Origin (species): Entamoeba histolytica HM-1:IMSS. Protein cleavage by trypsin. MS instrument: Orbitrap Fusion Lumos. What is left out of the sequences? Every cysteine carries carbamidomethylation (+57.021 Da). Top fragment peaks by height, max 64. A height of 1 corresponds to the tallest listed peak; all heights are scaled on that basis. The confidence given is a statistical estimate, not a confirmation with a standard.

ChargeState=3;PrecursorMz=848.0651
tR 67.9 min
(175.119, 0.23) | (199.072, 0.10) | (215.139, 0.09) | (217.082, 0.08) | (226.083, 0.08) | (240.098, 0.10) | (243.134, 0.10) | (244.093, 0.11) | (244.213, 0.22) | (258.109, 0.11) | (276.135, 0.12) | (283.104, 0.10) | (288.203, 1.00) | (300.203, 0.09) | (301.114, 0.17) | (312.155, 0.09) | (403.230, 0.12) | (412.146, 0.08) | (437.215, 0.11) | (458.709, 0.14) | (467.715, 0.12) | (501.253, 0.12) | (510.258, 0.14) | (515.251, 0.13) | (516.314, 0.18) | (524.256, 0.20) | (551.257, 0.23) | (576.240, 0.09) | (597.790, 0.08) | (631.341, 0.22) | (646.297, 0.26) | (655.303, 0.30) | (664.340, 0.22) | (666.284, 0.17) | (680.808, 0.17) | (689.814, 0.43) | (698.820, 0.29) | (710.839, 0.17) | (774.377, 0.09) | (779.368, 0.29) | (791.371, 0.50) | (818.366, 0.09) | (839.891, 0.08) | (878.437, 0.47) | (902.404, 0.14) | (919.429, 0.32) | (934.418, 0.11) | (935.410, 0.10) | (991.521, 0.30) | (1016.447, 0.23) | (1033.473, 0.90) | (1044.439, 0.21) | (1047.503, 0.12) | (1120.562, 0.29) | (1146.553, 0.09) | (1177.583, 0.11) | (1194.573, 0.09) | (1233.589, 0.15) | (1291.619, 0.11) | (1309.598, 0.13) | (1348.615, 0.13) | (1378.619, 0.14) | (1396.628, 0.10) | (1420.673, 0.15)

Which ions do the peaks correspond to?
m/z 175.119: y1 +R
m/z 288.203: y2 +L
m/z 403.230: y3 +D
m/z 516.314: y4 +L
m/z 631.341: y5 +D
m/z 791.371: y6 +C
m/z 919.429: y7 +Q
m/z 1033.473: y8 +N
m/z 1146.553: y9 +I
m/z 1233.589: y10 +S
m/z 1348.615: y11 +D
m/z 217.082: b2 +ES
m/z 934.418: b8
m/z 467.715: b8^2
m/z 1047.503: b9 +L
m/z 524.256: b9^2
m/z 1194.573: b10 +F
m/z 597.790: b10^2
m/z 1309.598: b11 +D
m/z 655.303: b11^2
m/z 1396.628: b12 +S
m/z 698.820: b12^2
m/z 902.404: y7-NH3
m/z 1016.447: y8-NH3
m/z 199.072: b2-H2O
m/z 312.155: b3-H2O
m/z 458.709: b8-H2O^2
m/z 515.251: b9-H2O^2
m/z 646.297: b11-H2O^2
m/z 1378.619: b12-H2O
m/z 689.814: b12-H2O^2

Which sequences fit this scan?
ESLGIHHCLFDSINQCDLDLR
Match confidence: 99%